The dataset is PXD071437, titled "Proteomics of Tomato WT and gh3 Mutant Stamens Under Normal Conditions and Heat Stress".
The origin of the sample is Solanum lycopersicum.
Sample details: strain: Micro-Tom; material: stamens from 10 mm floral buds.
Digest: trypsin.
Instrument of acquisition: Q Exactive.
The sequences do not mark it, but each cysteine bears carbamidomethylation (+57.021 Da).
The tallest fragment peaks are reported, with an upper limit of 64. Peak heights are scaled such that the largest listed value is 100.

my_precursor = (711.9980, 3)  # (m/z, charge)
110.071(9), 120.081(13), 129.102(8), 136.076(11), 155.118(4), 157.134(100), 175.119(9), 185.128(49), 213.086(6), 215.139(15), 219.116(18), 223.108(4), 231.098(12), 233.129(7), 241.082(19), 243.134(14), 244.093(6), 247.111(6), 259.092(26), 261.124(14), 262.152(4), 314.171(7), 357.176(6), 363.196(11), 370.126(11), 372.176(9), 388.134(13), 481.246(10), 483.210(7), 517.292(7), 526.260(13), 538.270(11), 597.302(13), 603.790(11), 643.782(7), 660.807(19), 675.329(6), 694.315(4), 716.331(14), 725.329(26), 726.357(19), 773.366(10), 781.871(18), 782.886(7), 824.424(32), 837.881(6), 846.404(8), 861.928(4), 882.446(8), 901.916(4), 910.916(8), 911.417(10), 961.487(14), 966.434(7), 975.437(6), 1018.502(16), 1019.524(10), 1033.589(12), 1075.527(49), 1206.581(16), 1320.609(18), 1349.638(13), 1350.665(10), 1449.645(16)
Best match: ALEEEIENMGGHLNAYTSR
Probability: 0.99
PTMs: none
Theoretical neutral mass: 2132.9797 Da
Precursor error: -3.5 ppm
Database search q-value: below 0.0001
Order not fixed by the main ion series: A1-L2, L13-N14
Fragment ions: [(110.071, "immonium H"), (136.076, "immonium Y"), (157.134, "a2"), (175.119, "y1"), (185.128, "b2"), (215.139, "int(LE-28)"), (231.098, "int(EE-28)"), (241.082, "int(EE-18)"), (243.134, "int(LE)"), (244.093, "int(EN)"), (259.092, "int(EE)"), (262.152, "y2"), (314.171, "b3"), (357.176, "int(IEN)"), (363.196, "y3"), (370.126, "int(EEE-18)"), (372.176, "int(LEE)"), (388.134, "int(EEE)"), (481.246, "y8^2"), (526.260, "y4"), (538.270, "y10^2"), (597.302, "y5"), (603.790, "y11^2"), (660.807, "y12^2"), (694.315, "y6-17"), (716.331, "y13-18^2"), (725.329, "y13^2"), (773.366, "y14-17^2"), (781.871, "y14^2"), (824.424, "y7"), (837.881, "y15-17^2"), (846.404, "y15^2"), (901.916, "y16-18^2"), (910.916, "y16^2"), (911.417, "y16^2 13C"), (961.487, "y8"), (966.434, "y17-18^2"), (975.437, "y17^2"), (1018.502, "y9"), (1075.527, "y10"), (1206.581, "y11"), (1320.609, "y12"), (1449.645, "y13")]